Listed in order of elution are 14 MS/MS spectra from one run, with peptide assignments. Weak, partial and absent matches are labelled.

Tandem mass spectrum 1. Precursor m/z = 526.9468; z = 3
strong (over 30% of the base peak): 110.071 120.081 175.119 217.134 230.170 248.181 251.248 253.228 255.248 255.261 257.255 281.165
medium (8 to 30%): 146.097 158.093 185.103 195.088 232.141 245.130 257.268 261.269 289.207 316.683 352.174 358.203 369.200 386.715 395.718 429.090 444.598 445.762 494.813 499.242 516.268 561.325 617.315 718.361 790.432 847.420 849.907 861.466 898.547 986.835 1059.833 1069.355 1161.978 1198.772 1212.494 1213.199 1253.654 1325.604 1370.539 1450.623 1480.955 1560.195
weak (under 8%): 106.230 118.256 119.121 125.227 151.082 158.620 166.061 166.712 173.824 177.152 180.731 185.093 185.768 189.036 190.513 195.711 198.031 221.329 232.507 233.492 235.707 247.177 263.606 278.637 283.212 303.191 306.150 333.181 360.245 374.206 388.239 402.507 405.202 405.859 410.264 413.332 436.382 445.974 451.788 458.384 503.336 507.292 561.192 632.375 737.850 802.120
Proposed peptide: unassigned

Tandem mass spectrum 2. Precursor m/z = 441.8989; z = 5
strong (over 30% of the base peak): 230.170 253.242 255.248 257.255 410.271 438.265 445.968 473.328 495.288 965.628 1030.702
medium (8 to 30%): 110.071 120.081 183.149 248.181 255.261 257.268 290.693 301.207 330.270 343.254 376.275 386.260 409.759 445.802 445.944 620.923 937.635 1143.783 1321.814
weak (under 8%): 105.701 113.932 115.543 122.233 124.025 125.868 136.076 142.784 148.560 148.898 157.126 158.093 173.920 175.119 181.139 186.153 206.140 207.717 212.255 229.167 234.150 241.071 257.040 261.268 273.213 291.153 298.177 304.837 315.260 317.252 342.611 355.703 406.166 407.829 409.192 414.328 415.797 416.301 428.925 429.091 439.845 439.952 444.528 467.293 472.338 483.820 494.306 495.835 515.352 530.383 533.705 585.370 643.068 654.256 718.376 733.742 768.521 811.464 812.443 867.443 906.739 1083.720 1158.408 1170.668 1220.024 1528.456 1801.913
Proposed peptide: [TMT6plex]-AHGLK[TMT6plex]PISLK[TMT6plex]PK[TMT6plex] [firm]
Cleavage: one end was not made by the enzyme
Peak assignments:
- 110.071: H immonium
- 230.170: intact tag
- 273.213: a1
- 298.177: int. PIS
- 301.207: b1
- 376.275: y1
- 410.271: a2
- 415.797: y3(2+)
- 438.265: b2
- 467.293: a3
- 472.338: y4(2+)
- 473.328: y2
- 495.288: b3
- 620.923: y7(2+)
- 768.521: int. PISLK[TMT6plex]
- 937.635: a5
- 965.628: b5
- 1030.702: y5
- 1143.783: y6

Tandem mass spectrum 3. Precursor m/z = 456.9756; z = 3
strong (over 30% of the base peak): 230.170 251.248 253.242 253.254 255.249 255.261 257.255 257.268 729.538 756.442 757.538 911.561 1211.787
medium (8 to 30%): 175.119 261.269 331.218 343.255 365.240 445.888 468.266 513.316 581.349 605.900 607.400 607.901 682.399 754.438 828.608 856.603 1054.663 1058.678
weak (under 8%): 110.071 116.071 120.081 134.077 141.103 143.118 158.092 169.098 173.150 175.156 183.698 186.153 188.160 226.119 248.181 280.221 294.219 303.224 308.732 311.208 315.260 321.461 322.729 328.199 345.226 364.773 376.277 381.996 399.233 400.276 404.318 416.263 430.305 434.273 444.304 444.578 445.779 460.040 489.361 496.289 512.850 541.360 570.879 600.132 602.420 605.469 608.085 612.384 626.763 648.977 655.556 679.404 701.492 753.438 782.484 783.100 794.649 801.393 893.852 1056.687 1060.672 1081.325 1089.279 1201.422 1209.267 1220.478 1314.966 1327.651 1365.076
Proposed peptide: [TMT6plex]-K[TMT6plex]GLVPAGIR [good]
Cleavage: one end was not made by the enzyme
Peak assignments:
- 158.092: y1-NH3
- 175.119: y1
- 230.170: intact tag
- 294.219: b1(2+)
- 322.729: b2(2+)
- 328.199: y3-NH3
- 345.226: y3
- 399.233: y4-NH3
- 416.263: y4
- 496.289: y5-NH3
- 512.850: b6(2+)
- 513.316: y5
- 541.360: b7(2+)
- 612.384: y6
- 729.538: a3
- 757.538: b3
- 782.484: y8
- 828.608: a4
- 856.603: b4

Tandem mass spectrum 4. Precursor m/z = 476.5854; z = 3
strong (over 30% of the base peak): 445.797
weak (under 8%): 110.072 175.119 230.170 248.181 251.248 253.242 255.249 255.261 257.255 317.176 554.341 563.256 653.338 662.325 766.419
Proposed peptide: LGLRNPDVSWDR [good]
Peak assignments:
- 175.119: y1
- 554.341: b5
- 563.256: y4
- 662.325: y5
- 766.419: b7

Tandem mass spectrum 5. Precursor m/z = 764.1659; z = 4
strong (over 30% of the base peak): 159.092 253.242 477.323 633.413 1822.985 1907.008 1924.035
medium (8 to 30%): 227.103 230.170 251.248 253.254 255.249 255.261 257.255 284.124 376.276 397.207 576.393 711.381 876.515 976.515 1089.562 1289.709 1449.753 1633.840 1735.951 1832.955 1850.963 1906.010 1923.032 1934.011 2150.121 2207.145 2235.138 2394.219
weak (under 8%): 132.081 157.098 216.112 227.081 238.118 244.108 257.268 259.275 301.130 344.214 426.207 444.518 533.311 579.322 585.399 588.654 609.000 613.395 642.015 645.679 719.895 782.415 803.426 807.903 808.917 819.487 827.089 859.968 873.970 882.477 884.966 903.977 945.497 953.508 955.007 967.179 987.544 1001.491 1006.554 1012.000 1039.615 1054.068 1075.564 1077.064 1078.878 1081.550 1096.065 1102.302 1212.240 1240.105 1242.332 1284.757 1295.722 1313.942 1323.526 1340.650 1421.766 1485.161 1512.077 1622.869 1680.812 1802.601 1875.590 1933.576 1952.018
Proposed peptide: [TMT6plex]-NIRPASGRPQC[Carbamidomethyl]PSLSTPEGWGVTK[TMT6plex] [firm]
Cleavage: one end was not made by the enzyme
Peak assignments:
- 159.092: W immonium
- 230.170: intact tag
- 284.124: int. PEG
- 301.130: int. GWG
- 344.214: b1
- 376.276: y1
- 477.323: y2
- 576.393: y3
- 585.399: a3
- 588.654: b14(3+)
- 613.395: b3
- 633.413: y4
- 782.415: b12(2+)
- 819.487: y5
- 873.970: b14-NH3(2+)
- 876.515: y6
- 882.477: b14(2+)
- 976.515: b16(2+)
- 987.544: y7-H2O
- 1089.562: b18(2+)
- 1289.709: b10-NH3
- 1449.753: b11-NH3
- 1633.840: b13-NH3
- 1822.985: a15
- 1832.955: b15-H2O
- 1850.963: b15
- 1924.035: a16
- 1934.011: b16-H2O
- 1952.018: b16
- 2207.145: a19
- 2235.138: b19

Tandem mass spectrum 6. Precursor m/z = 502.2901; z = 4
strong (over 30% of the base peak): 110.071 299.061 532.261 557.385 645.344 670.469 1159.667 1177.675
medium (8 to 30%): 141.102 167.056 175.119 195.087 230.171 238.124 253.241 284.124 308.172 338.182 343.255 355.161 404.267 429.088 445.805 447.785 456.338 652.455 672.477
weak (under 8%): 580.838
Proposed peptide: [TMT6plex]-LLTLHSPADAIIGHYR [firm]
Cleavage: one end was not made by the enzyme
Peak assignments:
- 110.071: H immonium
- 175.119: y1
- 195.087: int. GH
- 230.171: intact tag
- 238.124: y3(2+)
- 284.124: int. PAD
- 308.172: int. IGH
- 338.182: y2
- 343.255: b1
- 355.161: int. PADA
- 404.267: b5(2+)
- 447.785: b6(2+)
- 456.338: b2
- 532.261: y4
- 557.385: b3
- 645.344: y5
- 652.455: b4-H2O
- 670.469: b4
- 1159.667: b9-H2O
- 1177.675: b9

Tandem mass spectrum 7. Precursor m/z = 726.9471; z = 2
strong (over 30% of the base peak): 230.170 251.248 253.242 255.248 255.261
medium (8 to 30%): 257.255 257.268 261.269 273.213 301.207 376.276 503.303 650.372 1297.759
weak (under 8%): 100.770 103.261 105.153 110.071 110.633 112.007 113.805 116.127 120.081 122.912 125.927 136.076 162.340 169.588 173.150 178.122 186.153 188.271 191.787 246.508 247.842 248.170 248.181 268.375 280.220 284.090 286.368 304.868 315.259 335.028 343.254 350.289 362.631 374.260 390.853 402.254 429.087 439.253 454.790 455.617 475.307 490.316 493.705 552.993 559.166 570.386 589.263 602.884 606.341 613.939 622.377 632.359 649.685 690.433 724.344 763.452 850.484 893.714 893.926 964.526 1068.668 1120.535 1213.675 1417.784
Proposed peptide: [TMT6plex]-ATTFLSNLK[TMT6plex] [good]
Cleavage: one end was not made by the enzyme
Peak assignments:
- 120.081: F immonium
- 230.170: intact tag
- 273.213: a1
- 301.207: b1
- 374.260: a2
- 376.276: y1
- 402.254: b2
- 475.307: a3
- 503.303: b3
- 622.377: a4
- 632.359: b4-H2O
- 650.372: b4
- 690.433: y4
- 763.452: b5
- 850.484: b6
- 964.526: b7

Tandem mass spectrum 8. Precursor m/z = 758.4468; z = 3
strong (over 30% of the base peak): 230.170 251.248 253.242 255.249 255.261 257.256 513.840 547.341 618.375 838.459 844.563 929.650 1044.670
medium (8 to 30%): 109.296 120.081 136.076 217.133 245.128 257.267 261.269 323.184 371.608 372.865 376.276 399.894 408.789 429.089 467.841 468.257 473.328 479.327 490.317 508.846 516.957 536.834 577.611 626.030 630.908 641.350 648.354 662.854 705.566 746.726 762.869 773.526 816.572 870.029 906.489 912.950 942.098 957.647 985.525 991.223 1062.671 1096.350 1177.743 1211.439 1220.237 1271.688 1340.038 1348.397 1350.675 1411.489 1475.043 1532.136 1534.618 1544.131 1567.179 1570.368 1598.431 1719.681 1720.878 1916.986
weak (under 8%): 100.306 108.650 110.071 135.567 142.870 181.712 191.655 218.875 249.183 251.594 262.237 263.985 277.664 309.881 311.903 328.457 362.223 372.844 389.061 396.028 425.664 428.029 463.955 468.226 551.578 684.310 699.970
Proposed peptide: [TMT6plex]-K[TMT6plex]VSALSPFFGYAGNK[TMT6plex] [firm]
Cleavage: one end was not made by the enzyme
Peak assignments:
- 120.081: F immonium
- 136.076: Y immonium
- 230.170: intact tag
- 376.276: y1
- 479.327: b5(2+)
- 490.317: y2
- 513.840: b6-H2O(2+)
- 547.341: y3
- 618.375: y4
- 773.526: b3
- 816.572: a4
- 838.459: y6
- 844.563: b4
- 929.650: a5
- 957.647: b5
- 985.525: y7
- 1044.670: b6

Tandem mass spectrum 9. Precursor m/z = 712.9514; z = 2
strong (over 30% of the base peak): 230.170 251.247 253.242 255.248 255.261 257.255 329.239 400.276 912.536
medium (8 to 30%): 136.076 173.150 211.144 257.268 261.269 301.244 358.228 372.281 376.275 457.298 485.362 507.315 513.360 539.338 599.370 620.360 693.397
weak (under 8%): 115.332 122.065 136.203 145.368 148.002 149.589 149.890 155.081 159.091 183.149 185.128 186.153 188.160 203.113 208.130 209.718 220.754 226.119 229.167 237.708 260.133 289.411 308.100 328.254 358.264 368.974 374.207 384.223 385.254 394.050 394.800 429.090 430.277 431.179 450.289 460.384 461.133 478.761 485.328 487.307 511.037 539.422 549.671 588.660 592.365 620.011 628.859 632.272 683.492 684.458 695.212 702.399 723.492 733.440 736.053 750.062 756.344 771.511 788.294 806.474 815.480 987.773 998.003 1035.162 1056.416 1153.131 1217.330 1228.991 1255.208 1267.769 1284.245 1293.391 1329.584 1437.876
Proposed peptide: [TMT6plex]-VAIPLYYK[TMT6plex] [firm]
Cleavage: one end was not made by the enzyme
Peak assignments:
- 136.076: Y immonium
- 230.170: intact tag
- 301.244: a1
- 329.239: b1
- 358.264: y1-H2O
- 372.281: a2
- 374.207: int. PLY
- 376.275: y1
- 400.276: b2
- 485.362: a3
- 513.360: b3
- 539.338: y2
- 702.399: y3
- 723.492: b5
- 815.480: y4
- 912.536: y5

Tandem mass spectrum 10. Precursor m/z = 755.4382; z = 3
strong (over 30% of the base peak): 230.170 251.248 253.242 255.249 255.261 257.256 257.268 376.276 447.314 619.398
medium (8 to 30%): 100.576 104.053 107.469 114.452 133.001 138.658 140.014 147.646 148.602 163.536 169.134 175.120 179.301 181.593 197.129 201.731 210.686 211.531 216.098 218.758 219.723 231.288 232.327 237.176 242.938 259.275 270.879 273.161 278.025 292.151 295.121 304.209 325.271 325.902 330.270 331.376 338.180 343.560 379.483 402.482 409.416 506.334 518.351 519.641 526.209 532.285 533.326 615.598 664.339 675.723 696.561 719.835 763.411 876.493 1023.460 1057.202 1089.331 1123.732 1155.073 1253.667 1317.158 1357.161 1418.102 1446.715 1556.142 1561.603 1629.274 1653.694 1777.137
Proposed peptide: TNTPLHVIIVGAGMAGLTAAK[TMT6plex] [good]
Peak assignments:
- 104.053: M immonium
- 216.098: b2
- 230.170: intact tag
- 376.276: y1
- 447.314: y2
- 518.351: y3
- 619.398: y4
- 664.339: b6
- 763.411: b7
- 876.493: b8

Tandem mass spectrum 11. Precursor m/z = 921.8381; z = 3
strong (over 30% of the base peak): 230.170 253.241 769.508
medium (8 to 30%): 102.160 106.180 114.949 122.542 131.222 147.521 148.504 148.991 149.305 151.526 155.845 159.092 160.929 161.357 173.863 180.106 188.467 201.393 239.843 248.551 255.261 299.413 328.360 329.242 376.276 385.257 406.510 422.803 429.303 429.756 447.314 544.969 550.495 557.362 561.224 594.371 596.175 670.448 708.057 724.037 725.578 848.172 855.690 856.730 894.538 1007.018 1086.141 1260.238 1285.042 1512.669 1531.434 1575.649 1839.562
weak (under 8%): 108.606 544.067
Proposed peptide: AK[TMT6plex]QIVWNGPVGVFEWDNFAK[TMT6plex] [good]
Peak assignments:
- 159.092: W immonium
- 230.170: intact tag
- 376.276: y1
- 385.257: b5(2+)
- 429.303: b2
- 447.314: y2
- 557.362: b3
- 670.448: b4
- 769.508: b5

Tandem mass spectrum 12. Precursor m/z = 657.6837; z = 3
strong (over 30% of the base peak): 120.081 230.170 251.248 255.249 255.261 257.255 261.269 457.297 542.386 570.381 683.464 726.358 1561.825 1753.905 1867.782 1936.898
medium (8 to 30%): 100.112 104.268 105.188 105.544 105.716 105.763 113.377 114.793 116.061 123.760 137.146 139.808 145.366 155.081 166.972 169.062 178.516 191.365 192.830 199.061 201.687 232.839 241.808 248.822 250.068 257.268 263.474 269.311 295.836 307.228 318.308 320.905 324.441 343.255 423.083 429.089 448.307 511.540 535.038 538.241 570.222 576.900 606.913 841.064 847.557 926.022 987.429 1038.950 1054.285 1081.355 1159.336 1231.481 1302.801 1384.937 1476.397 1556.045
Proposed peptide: [TMT6plex]-LNLLFGPC[Carbamidomethyl]TPYQYR [fair]
Peak assignments:
- 120.081: F immonium
- 230.170: intact tag
- 343.255: b1
- 457.297: b2
- 542.386: a3
- 570.381: b3
- 683.464: b4
- 726.358: y5
- 987.429: y7

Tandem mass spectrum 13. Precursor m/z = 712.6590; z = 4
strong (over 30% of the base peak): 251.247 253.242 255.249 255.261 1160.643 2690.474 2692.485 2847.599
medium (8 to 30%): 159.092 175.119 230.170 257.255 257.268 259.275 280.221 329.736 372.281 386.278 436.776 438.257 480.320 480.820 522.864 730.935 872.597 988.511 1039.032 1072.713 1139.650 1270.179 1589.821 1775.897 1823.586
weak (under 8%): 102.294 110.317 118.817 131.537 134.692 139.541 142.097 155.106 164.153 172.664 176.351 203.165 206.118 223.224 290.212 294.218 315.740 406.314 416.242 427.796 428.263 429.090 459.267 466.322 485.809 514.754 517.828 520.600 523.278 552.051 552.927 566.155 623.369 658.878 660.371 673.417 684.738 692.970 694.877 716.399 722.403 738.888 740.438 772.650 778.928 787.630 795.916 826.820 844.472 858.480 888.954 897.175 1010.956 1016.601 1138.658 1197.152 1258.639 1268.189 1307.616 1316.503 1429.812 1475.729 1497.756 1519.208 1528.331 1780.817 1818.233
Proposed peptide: [TMT6plex]-K[TMT6plex]AITSLWSNIDVGEIGPQALVR + a sodium ion in place of a proton (+21.982 Da) (site open) [good]
Peak assignments:
- 159.092: W immonium
- 175.119: y1
- 230.170: intact tag
- 294.218: b1(2+)
- 329.736: b2(2+)
- 386.278: b3(2+)
- 427.796: b4-H2O(2+)
- 480.320: b5(2+)
- 673.417: b8(2+)
- 694.877: y13(2+)
- 740.438: y7
- 872.597: b4
- 988.511: y18(2+)
- 1039.032: y19(2+)
- 1072.713: b6
- 1160.643: y11
- 1258.639: y12-NH3
- 1589.821: y15
- 1775.897: y16
- 2847.599: precursor

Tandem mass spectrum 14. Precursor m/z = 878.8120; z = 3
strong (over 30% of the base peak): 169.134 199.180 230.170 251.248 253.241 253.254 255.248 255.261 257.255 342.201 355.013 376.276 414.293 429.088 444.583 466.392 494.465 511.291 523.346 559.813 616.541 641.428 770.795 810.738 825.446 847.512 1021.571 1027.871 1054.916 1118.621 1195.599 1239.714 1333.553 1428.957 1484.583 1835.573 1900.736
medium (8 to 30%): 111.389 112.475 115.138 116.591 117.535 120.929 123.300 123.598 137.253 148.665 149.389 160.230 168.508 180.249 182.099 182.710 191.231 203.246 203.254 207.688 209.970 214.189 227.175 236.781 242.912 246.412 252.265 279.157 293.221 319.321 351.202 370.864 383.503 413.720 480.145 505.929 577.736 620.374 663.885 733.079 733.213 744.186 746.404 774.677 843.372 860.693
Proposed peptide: LLDFGSLSNLQVTQPPVGMNFK[TMT6plex] [good]
Peak assignments:
- 199.180: a2
- 227.175: b2
- 230.170: intact tag
- 342.201: b3
- 351.202: int. PPVG
- 376.276: y1
- 511.291: y7(2+)
- 523.346: y2
- 559.813: y8(2+)
- 746.404: b7
- 825.446: y5
- 1021.571: y7
- 1118.621: y8

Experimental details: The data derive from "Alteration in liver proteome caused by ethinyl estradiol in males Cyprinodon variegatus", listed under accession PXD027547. Taxonomy: Cyprinodon variegatus. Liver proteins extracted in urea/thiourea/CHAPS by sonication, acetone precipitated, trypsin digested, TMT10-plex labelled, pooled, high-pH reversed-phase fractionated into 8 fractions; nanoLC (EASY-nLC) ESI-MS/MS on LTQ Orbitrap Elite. The sample: run type: fraction series; material: liver; sex: male; TMT mix: 5 ethinyl estradiol 100 ng/L pools and 5 solvent control (DMSO) pools; time: 7 days exposure. The peptides come from proteins digested with trypsin. These spectra were measured on LTQ Orbitrap Elite.